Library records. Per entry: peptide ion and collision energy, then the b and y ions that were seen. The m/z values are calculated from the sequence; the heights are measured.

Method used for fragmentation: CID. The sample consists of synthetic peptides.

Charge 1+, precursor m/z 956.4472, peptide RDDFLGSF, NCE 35
  (272.135 11) <b2>
  (387.162 100) <b3>
  (423.224 1) <y4>
  (534.231 14) <b4>
  (647.315 9) <b5>
  (704.336 22) <b6>
  (791.368 45) <b7>

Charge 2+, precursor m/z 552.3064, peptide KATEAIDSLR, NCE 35
  (175.119 7) <y1>
  (200.139 11) <b2>
  (288.203 5) <y2>
  (301.187 3) <b3>
  (302.177 3) <y5²⁺>
  (375.235 80) <y3>
  (402.217 1) <y7²⁺>
  (430.230 7) <b4>
  (465.251 2) <b9²⁺>
  (488.259 1) <y9²⁺>
  (490.262 29) <y4>
  (501.267 7) <b5>
  (603.346 39) <y5>
  (614.351 10) <b6>
  (674.383 63) <y6>
  (729.378 51) <b7>
  (803.426 36) <y7>
  (816.410 4) <b8>
  (904.473 98) <y8>
  (929.494 8) <b9>
  (975.511 100) <y9>

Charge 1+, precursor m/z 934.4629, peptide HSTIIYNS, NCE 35
  (326.146 2) <b3>
  (383.156 6) <y3>
  (439.230 28) <b4>
  (496.240 7) <y4>
  (552.314 89) <b5>
  (609.324 4) <y5>
  (710.372 7) <y6>
  (715.377 71) <b6>
  (797.404 2) <y7>
  (829.420 100) <b7>

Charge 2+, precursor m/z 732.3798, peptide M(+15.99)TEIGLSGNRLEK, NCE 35
  (249.090 21) <b2>
  (378.133 29) <b3>
  (491.217 7) <b4>
  (543.817 21) <y10²⁺>
  (545.341 14) <y4>
  (608.338 21) <y11²⁺>
  (659.383 21) <y5>
  (661.323 14) <b6>
  (716.405 43) <y6>
  (803.437 71) <y7>
  (916.521 21) <y8>
  (973.543 100) <y9>
  (1086.627 36) <y10>
  (1188.604 14) <b11>
  (1215.669 7) <y11>
  (1317.647 29) <b12>

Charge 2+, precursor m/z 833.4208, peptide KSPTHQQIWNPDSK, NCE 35
  (234.145 3) <y2>
  (349.172 4) <y3>
  (414.235 5) <b4>
  (446.225 50) <y4>
  (551.294 12) <b5>
  (560.267 26) <y5>
  (610.812 6) <b10²⁺>
  (626.807 15) <y10²⁺>
  (659.339 3) <b11²⁺>
  (677.331 9) <y11²⁺>
  (679.352 8) <b6>
  (716.852 44) <b12²⁺>
  (725.857 100) <y12²⁺>
  (746.347 39) <y6>
  (760.368 25) <b13²⁺>
  (769.373 83) <y13²⁺>
  (807.411 13) <b7>
  (859.431 17) <y7>
  (920.495 23) <b8>
  (987.489 17) <y8>
  (1106.574 37) <b9>
  (1115.548 17) <y9>
  (1220.617 66) <b10>
  (1252.607 12) <y10>
  (1353.655 3) <y11>
  (1432.697 34) <b12>
  (1450.707 16) <y12>
  (1519.729 1) <b13>
  (1537.739 4) <y13>

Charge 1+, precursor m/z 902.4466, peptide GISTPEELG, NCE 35
  (544.261 100) <y5>
  (585.288 3) <b6>
  (645.309 21) <y6>
  (714.330 25) <b7>
  (732.341 22) <y7>
  (827.415 84) <b8>

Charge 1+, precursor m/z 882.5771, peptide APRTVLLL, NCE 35
  (325.198 9) <b3>
  (426.246 5) <b4>
  (525.314 6) <b5>
  (558.386 2) <y5>
  (638.398 32) <b6>
  (714.487 90) <y6>
  (751.482 100) <b7>
  (811.540 7) <y7>

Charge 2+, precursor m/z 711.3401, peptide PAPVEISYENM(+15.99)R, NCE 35
  (266.150 2) <b3>
  (322.154 2) <y2>
  (365.218 4) <b4>
  (436.197 7) <y3>
  (464.713 1) <y7²⁺>
  (494.261 10) <b5>
  (529.235 3) <y8²⁺>
  (565.240 15) <y4>
  (578.769 2) <y9²⁺>
  (607.345 14) <b6>
  (627.295 100) <y10²⁺>
  (662.814 11) <y11²⁺>
  (694.377 35) <b7>
  (728.303 14) <y5>
  (815.335 35) <y6>
  (857.440 4) <b8>
  (928.419 21) <y7>
  (986.483 6) <b9>
  (1057.462 16) <y8>
  (1100.526 1) <b10>
  (1156.530 5) <y9>
  (1247.561 1) <b11>
  (1253.583 16) <y10>